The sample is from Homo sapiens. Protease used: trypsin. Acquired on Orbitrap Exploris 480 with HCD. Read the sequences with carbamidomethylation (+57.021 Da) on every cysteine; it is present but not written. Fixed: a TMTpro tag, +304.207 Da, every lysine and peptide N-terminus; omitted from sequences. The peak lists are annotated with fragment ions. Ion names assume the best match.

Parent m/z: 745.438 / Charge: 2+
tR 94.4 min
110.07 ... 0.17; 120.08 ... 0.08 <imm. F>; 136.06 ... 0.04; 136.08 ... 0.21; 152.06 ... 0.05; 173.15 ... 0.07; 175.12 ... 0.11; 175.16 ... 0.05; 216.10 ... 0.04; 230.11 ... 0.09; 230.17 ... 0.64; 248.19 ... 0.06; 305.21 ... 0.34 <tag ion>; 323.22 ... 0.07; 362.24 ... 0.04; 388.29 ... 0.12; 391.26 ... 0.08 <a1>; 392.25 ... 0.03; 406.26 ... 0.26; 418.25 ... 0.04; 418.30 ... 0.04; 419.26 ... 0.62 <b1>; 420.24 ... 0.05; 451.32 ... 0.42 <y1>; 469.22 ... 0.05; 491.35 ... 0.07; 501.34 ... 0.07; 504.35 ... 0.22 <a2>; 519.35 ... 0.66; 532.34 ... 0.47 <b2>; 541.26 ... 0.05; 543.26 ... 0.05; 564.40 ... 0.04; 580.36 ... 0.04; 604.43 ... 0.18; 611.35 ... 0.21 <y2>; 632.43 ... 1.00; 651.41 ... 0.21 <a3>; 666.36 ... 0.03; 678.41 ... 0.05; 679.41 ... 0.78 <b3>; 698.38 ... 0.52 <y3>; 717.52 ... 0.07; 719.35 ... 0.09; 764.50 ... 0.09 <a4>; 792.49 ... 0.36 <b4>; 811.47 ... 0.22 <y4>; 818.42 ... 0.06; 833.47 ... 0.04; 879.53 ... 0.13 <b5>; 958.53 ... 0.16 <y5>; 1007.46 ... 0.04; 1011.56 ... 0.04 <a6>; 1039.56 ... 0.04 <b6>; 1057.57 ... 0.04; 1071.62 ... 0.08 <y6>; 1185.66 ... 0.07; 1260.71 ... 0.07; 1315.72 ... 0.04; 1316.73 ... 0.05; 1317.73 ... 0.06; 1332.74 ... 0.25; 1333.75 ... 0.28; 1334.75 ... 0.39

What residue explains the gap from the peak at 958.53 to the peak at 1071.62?
Measured gap 113.09 versus residue mass 113.08: a match to leucine or isoleucine (L/I).

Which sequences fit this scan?
NLFISCK
Conf.: very high, 99%